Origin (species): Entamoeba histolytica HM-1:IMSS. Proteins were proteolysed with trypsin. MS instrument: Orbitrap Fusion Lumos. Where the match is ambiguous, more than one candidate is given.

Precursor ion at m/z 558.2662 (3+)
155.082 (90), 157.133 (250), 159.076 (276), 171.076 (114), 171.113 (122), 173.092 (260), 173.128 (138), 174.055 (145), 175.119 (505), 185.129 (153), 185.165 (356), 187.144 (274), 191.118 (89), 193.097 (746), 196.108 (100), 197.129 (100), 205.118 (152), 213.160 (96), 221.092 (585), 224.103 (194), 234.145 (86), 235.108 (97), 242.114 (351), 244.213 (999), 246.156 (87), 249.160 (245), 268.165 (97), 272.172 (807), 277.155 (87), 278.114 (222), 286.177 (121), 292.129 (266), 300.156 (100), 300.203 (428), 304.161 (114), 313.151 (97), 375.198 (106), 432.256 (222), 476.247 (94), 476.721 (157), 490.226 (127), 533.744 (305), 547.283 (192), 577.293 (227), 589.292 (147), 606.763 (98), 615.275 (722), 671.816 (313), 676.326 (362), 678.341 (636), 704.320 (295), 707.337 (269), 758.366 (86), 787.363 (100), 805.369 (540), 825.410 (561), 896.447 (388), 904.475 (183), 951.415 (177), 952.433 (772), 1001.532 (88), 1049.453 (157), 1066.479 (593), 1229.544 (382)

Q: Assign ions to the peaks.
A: int(TA-H2O) (155.082), int(AL-CO) (157.133), b2 (159.076), int(TA) (173.092), y1 (175.119), int(AL) (185.129), b3-H2O (242.114), int(LY-CO) (249.160), int(TAL-H2O) (268.165), int(LY) (277.155), int(YN) (278.114), int(TAL) (286.177), y2 (304.161), b4-H2O (313.151), y3 (432.256), y7(2+) (476.721), y8(2+) (533.744), y4 (547.283), b6-H2O (589.292), y9-NH3(2+) (606.763), y9(2+) (615.275), y10(2+) (671.816), y5 (676.326), b7-NH3 (704.320), y11(2+) (707.337), y6-H2O (787.363), y6 (805.369), y7 (952.433), y8-NH3 (1049.453), y8 (1066.479), y9 (1229.544)

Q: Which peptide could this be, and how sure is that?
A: ASTALYNFEEDKER
Reliability: 0.99